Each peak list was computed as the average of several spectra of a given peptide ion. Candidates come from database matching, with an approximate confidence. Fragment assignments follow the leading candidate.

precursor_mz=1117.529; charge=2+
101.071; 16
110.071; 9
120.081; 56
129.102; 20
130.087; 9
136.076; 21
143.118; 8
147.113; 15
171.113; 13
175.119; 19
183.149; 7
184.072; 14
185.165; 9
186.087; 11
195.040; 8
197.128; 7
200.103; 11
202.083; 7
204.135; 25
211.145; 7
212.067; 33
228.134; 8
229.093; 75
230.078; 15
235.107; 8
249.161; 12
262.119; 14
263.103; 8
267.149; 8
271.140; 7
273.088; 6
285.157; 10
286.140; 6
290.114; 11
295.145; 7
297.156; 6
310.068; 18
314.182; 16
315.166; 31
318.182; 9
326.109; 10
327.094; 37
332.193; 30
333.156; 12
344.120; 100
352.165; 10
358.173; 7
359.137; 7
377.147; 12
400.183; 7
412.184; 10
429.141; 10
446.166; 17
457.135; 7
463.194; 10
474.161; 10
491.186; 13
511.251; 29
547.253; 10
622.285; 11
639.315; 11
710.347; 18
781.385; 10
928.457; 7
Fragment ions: [(147.113, "y1 +K"), (204.135, "y2 +G"), (332.193, "y3 +Q"), (511.251, "y4 +Y[Oxidation]"), (639.315, "y5 +Q"), (710.347, "y6 +A"), (781.385, "y7 +A"), (928.457, "y8 +F"), (229.093, "b2 +NN"), (344.120, "b3 +D"), (491.186, "b4 +F"), (129.102, "y1-18"), (130.087, "y1-17"), (314.182, "y3-18"), (315.166, "y3-17"), (622.285, "y5-17"), (212.067, "b2-17"), (326.109, "b3-18"), (327.094, "b3-17"), (474.161, "b4-17"), (463.194, "a4"), (143.118, "int GL-28"), (171.113, "int GL"), (186.087, "int QG"), (200.103, "int AQ"), (202.083, "int ND-28"), (228.134, "int LN"), (230.078, "int ND"), (235.107, "int DF-28"), (262.119, "int NF"), (263.103, "int DF"), (267.149, "int FF-28"), (271.140, "int AAQ"), (285.157, "int GLN"), (286.140, "int DGL"), (295.145, "int FF"), (318.182, "int FGL"), (333.156, "int NFA"), (352.165, "int FFG"), (377.147, "int NDF"), (400.183, "int DGLN"), (101.071, "imm. Q"), (120.081, "imm. F"), (136.076, "imm. Y")]
Interpretation: NNDFFGLVDGLNFAAQY[Oxidation]QGK (prob. 99%)
Modified residues: oxidation on Y17; Calculated mass: 2233.0440 Da; Explained intensity: 80%; Protein match: Putative outer membrane porin protein NmpC (nmpC, P21420); Stretches of unproven order: F5-N12

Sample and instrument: Biological source: Escherichia coli. The technique used to fragment the peptides was HCD.